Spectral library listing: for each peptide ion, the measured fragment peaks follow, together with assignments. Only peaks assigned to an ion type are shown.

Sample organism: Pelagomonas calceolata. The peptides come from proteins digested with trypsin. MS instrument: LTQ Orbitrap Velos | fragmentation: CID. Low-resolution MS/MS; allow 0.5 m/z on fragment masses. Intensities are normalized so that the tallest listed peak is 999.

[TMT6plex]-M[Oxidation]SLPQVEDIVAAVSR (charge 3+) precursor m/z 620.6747
262.09,98 <y2>; 361.17,267 <y3>; 362.20,30 <y3 iso1>;
432.18,490 <y4>; 433.20,82 <y4 iso1>; 451.22,261 <b6 2+>;
503.26,529 <y5>; 504.22,134 <y5 iso1>; 515.88,206 <b7 2+>;
529.99,48 <y10 2+>; 559.23,39 <b3-H2O>; 564.24,50 <b8-H2O 2+>;
573.29,153 <b8 2+>; 577.32,639 <b3>; 578.51,126 <b3 iso1>;
584.29,88 <y6-H2O>; 630.06,523 <b9 2+>; 679.54,999 <b10 2+>;
715.13,962 <b11 2+>; 750.63,595 <b12 2+>; 800.24,430 <b13 2+>;
802.41,206 <b5>; 803.38,79 <b5 iso1>; 830.52,133 <y8>;
831.46,46 <y8 iso1>; 843.66,269 <b14 2+>; 901.53,67 <b6>;
959.48,70 <y9>; 1145.63,89 <b8>; 1146.57,32 <b8 iso1>
ID confidence: almost certain

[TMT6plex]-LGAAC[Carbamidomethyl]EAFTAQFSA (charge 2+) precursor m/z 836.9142
324.16,164 <y3>; 452.14,295 <y4>; 523.26,138 <y5>;
542.37,113 <b4>; 624.33,312 <y6>; 702.45,94 <b5>;
771.41,235 <y7>; 803.43,125 <a6>; 902.53,569 <b7>;
903.50,156 <b7 iso1>; 1049.63,999 <b8>; 1050.61,260 <b8 iso1>;
1150.64,367 <b9>; 1151.65,88 <b9 iso1>; 1221.70,692 <b10>;
1222.69,287 <b10 iso1>; 1349.75,485 <b11>; 1350.85,217 <b11 iso1>
ID confidence: almost certain

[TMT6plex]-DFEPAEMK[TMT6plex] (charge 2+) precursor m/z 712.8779
345.21,284 <b1>; 358.21,212 <y1-H2O>; 376.28,140 <y1>;
464.33,161 <a2>; 492.30,263 <b2>; 493.41,59 <b2 iso1>;
507.36,330 <y2>; 508.28,69 <y2 iso1>; 593.35,336 <a3>;
621.36,827 <b3>; 622.33,230 <b3 iso1>; 636.38,117 <y3>;
789.38,56 <b5>; 804.51,999 <y5>; 805.48,337 <y5 iso1>;
890.48,59 <a6>; 915.51,72 <y6-H2O>; 918.56,197 <b6>;
919.50,67 <b6 iso1>; 933.54,119 <y6>; 1049.54,77 <b7>;
1080.67,171 <y7>; 1081.58,75 <y7 iso1>
ID confidence: almost certain

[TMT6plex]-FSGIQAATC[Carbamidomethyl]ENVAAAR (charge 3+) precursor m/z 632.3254
301.18,414 <y6 2+>; 388.25,346 <y4>; 487.49,107 <y5 or y9-H2O 2+>;
494.37,151 <b8-H2O 2+>; 521.38,276 <b3>; 601.30,277 <y6>;
634.43,220 <b4>; 696.02,117 <b11-H2O 2+>; 730.47,277 <y7>;
731.66,161 <y7 iso1>; 745.55,180 <b12-H2O 2+ or b5-NH3>; 754.62,999 <b12 2+>;
762.49,205 <b5>; 790.20,731 <b13 2+>; 825.69,288 <b14 2+>;
833.49,214 <b6>; 834.51,108 <b6 iso1>; 890.46,152 <y8>;
904.55,131 <b7>; 991.60,117 <y9>
ID confidence: almost certain

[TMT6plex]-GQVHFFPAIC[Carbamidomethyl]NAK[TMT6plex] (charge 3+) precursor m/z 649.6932
326.57,637 <b4 2+>; 376.29,225 <y1>; 399.74,763 <b5 2+>;
447.38,333 <y2>; 448.34,91 <y2 iso1>; 473.33,619 <b6 2+>;
502.25,999 <y7 2+>; 514.40,252 <b3>; 515.39,92 <b3 iso1>;
557.71,809 <b8 2+>; 561.46,433 <y3>; 562.62,110 <y3 iso1>;
575.42,232 <y8 2+>; 613.90,471 <b9 2+>; 704.46,112 <y4-NH3>;
721.48,590 <y4>; 722.51,196 <y4 iso1>; 751.01,147 <b11 2+>;
770.50,88 <a5>; 786.75,245 <b12 2+>; 798.54,224 <b5>;
834.60,275 <y5>; 835.60,99 <y5 iso1>; 905.57,86 <y6>;
945.68,441 <b6>; 946.62,230 <b6 iso1>; 1002.67,426 <y7>;
1003.68,241 <y7 iso1>
ID confidence: almost certain